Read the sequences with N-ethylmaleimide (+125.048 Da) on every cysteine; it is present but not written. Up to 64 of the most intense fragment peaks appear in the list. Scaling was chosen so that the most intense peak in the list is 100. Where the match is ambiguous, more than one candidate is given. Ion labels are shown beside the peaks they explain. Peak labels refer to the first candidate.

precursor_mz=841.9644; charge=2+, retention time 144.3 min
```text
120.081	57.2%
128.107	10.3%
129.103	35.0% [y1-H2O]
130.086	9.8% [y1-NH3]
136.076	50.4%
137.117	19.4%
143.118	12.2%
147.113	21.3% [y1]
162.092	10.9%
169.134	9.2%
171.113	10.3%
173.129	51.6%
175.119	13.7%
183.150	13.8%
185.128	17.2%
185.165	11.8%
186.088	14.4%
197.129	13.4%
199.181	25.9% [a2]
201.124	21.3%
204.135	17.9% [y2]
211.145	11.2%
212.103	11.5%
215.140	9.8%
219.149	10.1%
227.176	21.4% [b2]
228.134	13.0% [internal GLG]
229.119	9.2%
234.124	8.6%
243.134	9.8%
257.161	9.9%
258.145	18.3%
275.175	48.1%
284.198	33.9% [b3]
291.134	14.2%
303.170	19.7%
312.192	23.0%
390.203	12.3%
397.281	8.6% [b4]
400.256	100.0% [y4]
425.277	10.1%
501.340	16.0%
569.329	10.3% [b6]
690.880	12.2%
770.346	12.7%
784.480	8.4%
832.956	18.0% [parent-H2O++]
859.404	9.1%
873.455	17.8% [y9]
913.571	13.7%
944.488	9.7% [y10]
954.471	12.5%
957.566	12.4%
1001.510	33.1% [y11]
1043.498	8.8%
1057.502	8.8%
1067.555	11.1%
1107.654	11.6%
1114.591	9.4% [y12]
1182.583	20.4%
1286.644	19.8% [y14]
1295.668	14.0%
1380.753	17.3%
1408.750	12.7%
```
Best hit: ILGLGDLGAN[+0.9840]GMGIPVGK
Confidence: very likely
Modifications: deamidation on N10
Matched intensity: 35%
Backbone bonds with an ion: 10 of 17
Measured neutral mass: 1681.914 Da

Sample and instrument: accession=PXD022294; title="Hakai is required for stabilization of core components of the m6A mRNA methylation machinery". Species: Drosophila melanogaster. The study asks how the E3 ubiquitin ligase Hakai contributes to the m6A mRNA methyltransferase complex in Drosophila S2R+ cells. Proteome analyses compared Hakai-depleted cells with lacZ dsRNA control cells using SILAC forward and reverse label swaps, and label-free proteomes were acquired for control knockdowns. The sample: strain: S2R+; material: cells; silac mix: Hakai knockdown (heavy) vs lacZ control knockdown (light), forward. The peptides result from digestion with trypsin. The mass spectrometer used was Q Exactive Plus, with HCD as the fragmentation method.